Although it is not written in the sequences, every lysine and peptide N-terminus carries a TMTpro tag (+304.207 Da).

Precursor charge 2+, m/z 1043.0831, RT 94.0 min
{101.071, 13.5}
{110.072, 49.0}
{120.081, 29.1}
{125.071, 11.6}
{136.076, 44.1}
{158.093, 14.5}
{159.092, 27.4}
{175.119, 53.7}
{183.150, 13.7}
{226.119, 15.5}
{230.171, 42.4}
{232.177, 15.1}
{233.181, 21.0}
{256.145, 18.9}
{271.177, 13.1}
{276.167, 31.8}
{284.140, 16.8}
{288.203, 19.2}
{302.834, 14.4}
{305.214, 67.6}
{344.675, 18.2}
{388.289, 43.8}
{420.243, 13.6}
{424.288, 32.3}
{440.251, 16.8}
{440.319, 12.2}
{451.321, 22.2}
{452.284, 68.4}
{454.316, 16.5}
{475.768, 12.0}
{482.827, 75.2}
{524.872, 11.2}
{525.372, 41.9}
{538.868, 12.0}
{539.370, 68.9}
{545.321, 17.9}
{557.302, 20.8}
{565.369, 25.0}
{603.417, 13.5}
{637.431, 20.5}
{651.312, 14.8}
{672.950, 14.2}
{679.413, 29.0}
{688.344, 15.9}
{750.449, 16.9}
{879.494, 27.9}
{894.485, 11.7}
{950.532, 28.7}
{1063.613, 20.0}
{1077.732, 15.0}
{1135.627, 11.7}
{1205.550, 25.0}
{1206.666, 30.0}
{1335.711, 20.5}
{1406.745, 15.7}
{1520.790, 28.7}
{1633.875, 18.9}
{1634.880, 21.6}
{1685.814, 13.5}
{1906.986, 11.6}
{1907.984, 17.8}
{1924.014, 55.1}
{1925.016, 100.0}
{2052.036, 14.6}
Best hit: FLNAEALQSYVAWLR (confidence 99%)
Precursor mass error: +6.6 ppm | Bond coverage: 11 of 14 | From protein: Myb-binding protein 1A (Mybbp1a, Q7TPV4) | Protein positions: 395-409 | Precursor neutral mass: 2084.152 Da
Peak annotations:
- Imm-Q, 101.071
- Imm-F, 120.081
- Imm-Y, 136.076
- y1-NH3+, 158.093
- Imm-W, 159.092
- y1+, 175.119
- y2-NH3+, 271.177
- y2+, 288.203
- cleaved tag, 305.214
- a1+, 424.288
- b1+, 452.284
- y4+, 545.321
- b2+, 565.369
- b3+, 679.413
- b4+, 750.449
- b5+, 879.494
- y7+, 894.485
- b6+, 950.532
- b7+, 1063.613
- y9+, 1135.627
- y10+, 1206.666
- y11+, 1335.711
- y12+, 1406.745
- y13+, 1520.790
- y14+, 1633.875
- y14+ M+1, 1634.880

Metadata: The analysed material came from Mus musculus. Sample details: run type: fraction series; material: liver; fraction: 22. Protein digestion was performed with trypsin. The instrument in this experiment was Orbitrap Exploris 480; ions were fragmented by HCD.